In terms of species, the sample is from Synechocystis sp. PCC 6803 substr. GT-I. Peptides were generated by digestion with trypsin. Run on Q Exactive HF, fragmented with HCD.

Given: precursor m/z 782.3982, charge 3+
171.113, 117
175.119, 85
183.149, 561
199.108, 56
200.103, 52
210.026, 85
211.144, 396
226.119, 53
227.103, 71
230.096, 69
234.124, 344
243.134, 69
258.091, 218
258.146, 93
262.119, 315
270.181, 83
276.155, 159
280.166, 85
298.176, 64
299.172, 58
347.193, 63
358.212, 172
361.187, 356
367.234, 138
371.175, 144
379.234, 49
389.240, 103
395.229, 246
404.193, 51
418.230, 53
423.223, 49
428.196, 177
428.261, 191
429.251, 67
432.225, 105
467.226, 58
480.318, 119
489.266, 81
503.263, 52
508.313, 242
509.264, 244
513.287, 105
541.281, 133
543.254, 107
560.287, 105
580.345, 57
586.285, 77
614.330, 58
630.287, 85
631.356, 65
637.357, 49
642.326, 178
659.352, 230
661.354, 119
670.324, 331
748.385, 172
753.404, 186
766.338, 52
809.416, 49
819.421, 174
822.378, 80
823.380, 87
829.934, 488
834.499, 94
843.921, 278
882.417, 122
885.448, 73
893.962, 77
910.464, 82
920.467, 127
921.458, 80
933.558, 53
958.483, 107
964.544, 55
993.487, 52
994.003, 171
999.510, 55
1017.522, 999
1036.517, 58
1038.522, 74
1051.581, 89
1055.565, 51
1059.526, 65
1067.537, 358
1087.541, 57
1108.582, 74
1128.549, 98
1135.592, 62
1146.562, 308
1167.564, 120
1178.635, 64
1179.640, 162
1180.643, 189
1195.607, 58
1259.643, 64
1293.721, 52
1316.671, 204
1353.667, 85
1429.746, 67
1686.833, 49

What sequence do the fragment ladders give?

For the precursor at m/z 782.3982 in charge state 3+, the neutral mass is 2344.173 Da.

y series (read from the C-terminus; start 19.018, water plus a proton):
y2 276.155: +257.137 = a gap that fits E + K, or R + T (order open)
y3 347.193: +71.038 = A
y4 418.230: +71.037 = A
y5 489.266: +71.036 = A
y7 661.354: +172.088 = a gap that fits A + T (order open)
y8 748.385: +87.031 = S
y9 819.421: +71.036 = A
y10 920.467: +101.046 = T
y11 1017.522: +97.055 = P
y12 1146.562: +129.040 = E
y13 1259.643: +113.081 = L/I
y14 1316.671: +57.028 = G
y15 1429.746: +113.075 = L/I
y17 1686.833: +257.087 = a gap that fits C(+57.02) + P, or E + Q (order open)
The whole peptide (MH+) lies 658.35 above the last y ion, matching residues not identified by this step

b ladder, starting at 1.007 for a proton, read from the N-terminus:
b2 262.119: +261.112 = a gap that fits F + N (order open)
b3 361.187: +99.068 = V
b4 432.225: +71.038 = A
b5 503.263: +71.038 = A
b6 560.287: +57.024 = G
b7 659.352: +99.065 = V

Putting the steps together: [261.112]VAAGV[257.087]LGLEPTAS[172.088]AAA[257.137]. This is not a full sequence. L is written for L/I.

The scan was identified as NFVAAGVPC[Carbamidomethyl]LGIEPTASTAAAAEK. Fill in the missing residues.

- NF: calculated 261.111, observed 261.112
- PC[Carbamidomethyl]: calculated 257.083, observed 257.087
- TA: calculated 172.085, observed 172.088
- EK: calculated 257.138, observed 257.137
The peptide's calculated mass is 2344.173 Da.

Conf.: 99%
Peak annotations: 200.103 = internal AAG, 234.124 = a2, 258.146 = y2-H2O, 262.119 = b2, 276.155 = y2, 299.172 = internal VAAG, 347.193 = y3, 361.187 = b3, 371.175 = internal PC[Carbamidomethyl]L, 418.230 = y4, 428.196 = internal PC[Carbamidomethyl]LG, 432.225 = b4, 489.266 = y5, 503.263 = b5, 509.264 = y11²⁺, 541.281 = internal PC[Carbamidomethyl]LGI, 543.254 = b6-NH3, 560.287 = b6, 631.356 = a7, 642.326 = b7-NH3, 659.352 = b7, 661.354 = y7, 670.324 = internal PC[Carbamidomethyl]LGIE, 748.385 = y8, 819.421 = y9, 843.921 = y17²⁺, 920.467 = y10, 999.510 = y11-H2O, 1017.522 = y11, 1128.549 = y12-H2O, 1146.562 = y12, 1259.643 = y13, 1316.671 = y14, 1429.746 = y15, 1686.833 = y17